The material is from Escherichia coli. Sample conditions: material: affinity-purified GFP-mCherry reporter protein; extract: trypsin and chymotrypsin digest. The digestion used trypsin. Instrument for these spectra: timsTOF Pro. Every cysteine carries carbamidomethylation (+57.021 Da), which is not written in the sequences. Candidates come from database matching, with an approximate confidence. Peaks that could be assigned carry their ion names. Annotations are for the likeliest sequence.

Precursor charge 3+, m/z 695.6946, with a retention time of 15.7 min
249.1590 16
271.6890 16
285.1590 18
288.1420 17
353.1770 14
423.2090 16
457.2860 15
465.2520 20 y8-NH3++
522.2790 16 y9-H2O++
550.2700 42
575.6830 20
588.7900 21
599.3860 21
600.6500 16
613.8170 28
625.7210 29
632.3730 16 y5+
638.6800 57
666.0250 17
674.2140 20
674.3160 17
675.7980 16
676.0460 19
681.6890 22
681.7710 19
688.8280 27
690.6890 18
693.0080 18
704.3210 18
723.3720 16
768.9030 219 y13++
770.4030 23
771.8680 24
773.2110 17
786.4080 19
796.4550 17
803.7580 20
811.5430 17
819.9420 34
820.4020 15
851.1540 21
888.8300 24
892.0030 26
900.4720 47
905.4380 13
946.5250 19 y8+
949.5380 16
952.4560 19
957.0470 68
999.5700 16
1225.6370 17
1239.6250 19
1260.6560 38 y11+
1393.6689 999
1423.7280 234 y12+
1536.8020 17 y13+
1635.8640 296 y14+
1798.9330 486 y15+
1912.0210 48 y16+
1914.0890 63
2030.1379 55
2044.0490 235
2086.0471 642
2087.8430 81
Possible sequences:
1. [Acetyl]-MLYVIYAQDKADSLEKR	99%
Modifications: acetylation on the N-terminus | Theoretical neutral mass: 2084.0612 Da | Precursor error: +0.4 ppm | Share of listed intensity explained: 31% | Bonds covered: 8 of 16 | Protein match: Protein YciI (yciI, P0AB55) | Protein positions: 1-17 | Organism: Escherichia coli | Measured neutral mass: 2084.062 Da | Stretches of unproven order: A7-D9, K10-D12, S13-R17